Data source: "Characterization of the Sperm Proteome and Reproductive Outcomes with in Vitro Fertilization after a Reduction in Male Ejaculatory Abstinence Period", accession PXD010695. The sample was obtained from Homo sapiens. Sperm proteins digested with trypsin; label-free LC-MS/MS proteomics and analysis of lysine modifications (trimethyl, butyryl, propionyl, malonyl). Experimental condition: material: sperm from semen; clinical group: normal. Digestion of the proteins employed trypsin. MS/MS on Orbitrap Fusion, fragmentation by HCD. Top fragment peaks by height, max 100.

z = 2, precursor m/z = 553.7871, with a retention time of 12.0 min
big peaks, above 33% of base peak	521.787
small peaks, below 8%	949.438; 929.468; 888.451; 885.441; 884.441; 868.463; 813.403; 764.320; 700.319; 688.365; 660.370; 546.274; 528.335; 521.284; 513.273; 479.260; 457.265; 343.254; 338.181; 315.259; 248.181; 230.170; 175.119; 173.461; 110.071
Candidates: {"(tmt)-IGQC(cam)PM(ox)R": "highly likely"}
Chemical formula: C42[13C]4H80N13[15N]O13S2
Explained intensity: 75%
Cleavages seen: 4 of 6
Source protein: Lambda-crystallin homolog (CRYL1, Q9Y2S2)
Species: Homo sapiens
Neutral mass: 1105.560 Da
Peak annotations: 175.119 (y1) | 230.170 (cleaved tag) | 315.259 (a1) | 343.254 (b1) | 521.787 (prec-CH4SO++) | 528.335 (b3) | 660.370 (a4) | 688.365 (b4) | 700.319 (y6-CH4SO) | 764.320 (y6)